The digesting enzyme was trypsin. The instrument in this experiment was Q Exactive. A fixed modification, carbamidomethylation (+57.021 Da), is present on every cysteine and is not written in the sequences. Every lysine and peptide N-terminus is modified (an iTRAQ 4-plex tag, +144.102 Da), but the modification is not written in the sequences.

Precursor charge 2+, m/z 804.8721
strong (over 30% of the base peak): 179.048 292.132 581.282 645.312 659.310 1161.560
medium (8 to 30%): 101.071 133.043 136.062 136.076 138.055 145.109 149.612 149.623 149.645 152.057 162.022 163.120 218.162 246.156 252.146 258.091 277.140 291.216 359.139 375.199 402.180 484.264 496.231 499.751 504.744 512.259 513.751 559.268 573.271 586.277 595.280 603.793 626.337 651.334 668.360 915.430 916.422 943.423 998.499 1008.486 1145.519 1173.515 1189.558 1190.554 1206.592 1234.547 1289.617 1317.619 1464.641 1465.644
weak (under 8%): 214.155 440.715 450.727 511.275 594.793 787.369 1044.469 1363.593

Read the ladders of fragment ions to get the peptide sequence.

The precursor has m/z 804.8721 and charge 2+, which gives a neutral mass of 1607.730 Da.

y ladder as read from the C-terminus, with water plus a proton (19.018) as the base:
y1 179.048: +160.030 = C(+57.02)
y2 292.132: +113.084 = L/I
y 1234.547: +942.415 = an unresolved gap
y 1363.593: +129.046 = E
Taking the last y ion from MH+ leaves 245.14 = T with the terminal +144.10

The b series goes from the N-terminus, and its starting value is a proton (1.007):
b1 246.156: +245.149 = T with the terminal +144.10
b2 375.199: +129.043 = E
b3 512.259: +137.060 = H
b4 668.360: +156.101 = R
b 1189.558: +521.198 = an unresolved gap
b 1317.619: +128.061 = Q
From: last b ion; to: whole peptide (MH+ - H2O); difference: 273.11 = possibly C(+57.02) + L/I, or S + W

These steps get as far as TEHR[gap 521.198]QLC, leaving the gaps open. I and L are not distinguished.

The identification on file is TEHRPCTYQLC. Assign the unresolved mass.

521.198 Da is PC(cam)TY, whose residues add up to 521.194.
The whole peptide comes to 1607.731 Da, against 1607.730 measured.

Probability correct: 99%
Assigned peaks: 179.048 (y1) | 292.132 (y2) | 1234.547 (y9) | 1363.593 (y10) | 246.156 (b1) | 375.199 (b2) | 512.259 (b3) | 668.360 (b4) | 513.751 (b7^2) | 1189.558 (b8) | 595.280 (b8^2) | 1317.619 (b9) | 659.310 (b9^2) | 402.180 (y3-H2O) | 651.334 (b4-NH3) | 1008.486 (b7-H2O) | 504.744 (b7-H2O^2) | 586.277 (b8-H2O^2) | 218.162 (a1) | 484.264 (a3) | 1161.560 (a8) | 1289.617 (a9) | 258.091 (PC internal) | 359.139 (PCT internal) | 101.071 (immonium Q) | 133.043 (immonium C(cam)) | 136.076 (immonium Y) | 145.109 (tag ion) | 1190.554 (b8 13C)